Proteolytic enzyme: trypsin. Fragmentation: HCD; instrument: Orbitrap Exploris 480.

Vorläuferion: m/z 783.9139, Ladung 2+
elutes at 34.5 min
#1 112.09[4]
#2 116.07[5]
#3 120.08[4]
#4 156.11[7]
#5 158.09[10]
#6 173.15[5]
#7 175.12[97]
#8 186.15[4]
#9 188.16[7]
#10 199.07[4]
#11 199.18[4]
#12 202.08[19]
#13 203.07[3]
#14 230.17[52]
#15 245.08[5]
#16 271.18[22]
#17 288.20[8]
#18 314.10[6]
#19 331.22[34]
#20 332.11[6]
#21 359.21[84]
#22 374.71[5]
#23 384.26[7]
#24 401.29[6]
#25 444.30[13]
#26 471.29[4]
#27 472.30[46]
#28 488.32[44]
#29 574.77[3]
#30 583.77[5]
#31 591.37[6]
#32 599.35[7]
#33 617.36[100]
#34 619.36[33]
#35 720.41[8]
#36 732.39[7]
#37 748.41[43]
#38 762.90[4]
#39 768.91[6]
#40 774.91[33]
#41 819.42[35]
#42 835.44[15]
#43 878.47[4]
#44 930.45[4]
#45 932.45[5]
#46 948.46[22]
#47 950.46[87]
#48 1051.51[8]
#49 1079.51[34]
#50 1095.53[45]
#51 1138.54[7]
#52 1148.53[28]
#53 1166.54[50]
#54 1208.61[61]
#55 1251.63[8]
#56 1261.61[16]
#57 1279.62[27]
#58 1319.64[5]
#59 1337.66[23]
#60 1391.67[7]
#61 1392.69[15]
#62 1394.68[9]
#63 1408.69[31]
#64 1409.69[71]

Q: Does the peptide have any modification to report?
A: Yes, the peptide bears a TMT 6/10/11-plex tag on the N-terminus.

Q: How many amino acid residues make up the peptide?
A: 11 residues.

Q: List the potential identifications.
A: [TMT6plex]-ELFESDESLIR, probability 0.99

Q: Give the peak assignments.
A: [(112.09, "immonium R-NH3"), (120.08, "immonium F"), (158.09, "y1-NH3"), (175.12, "y1"), (203.07, "SD internal"), (230.17, "cleaved tag"), (245.08, "DE internal"), (271.18, "y2-NH3"), (288.20, "y2"), (314.10, "ESD-H2O internal"), (331.22, "a1"), (332.11, "ESD internal"), (359.21, "b1"), (384.26, "y3-NH3"), (401.29, "y3"), (444.30, "a2"), (471.29, "y4-NH3"), (472.30, "b2"), (488.32, "y4"), (591.37, "a3"), (599.35, "y5-H2O"), (617.36, "y5"), (619.36, "b3"), (720.41, "a4"), (732.39, "y6"), (748.41, "b4"), (774.91, "p-H2O(2+)"), (819.42, "y7"), (835.44, "b5"), (930.45, "y8-H2O"), (932.45, "b6-H2O"), (948.46, "y8"), (950.46, "b6"), (1051.51, "a7"), (1079.51, "b7"), (1095.53, "y9"), (1138.54, "a8"), (1148.53, "b8-H2O"), (1166.54, "b8"), (1208.61, "y10"), (1251.63, "a9"), (1261.61, "b9-H2O"), (1279.62, "b9")]

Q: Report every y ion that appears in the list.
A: y1, y2, y3, y4, y5, y6, y7, y8, y9 and y10.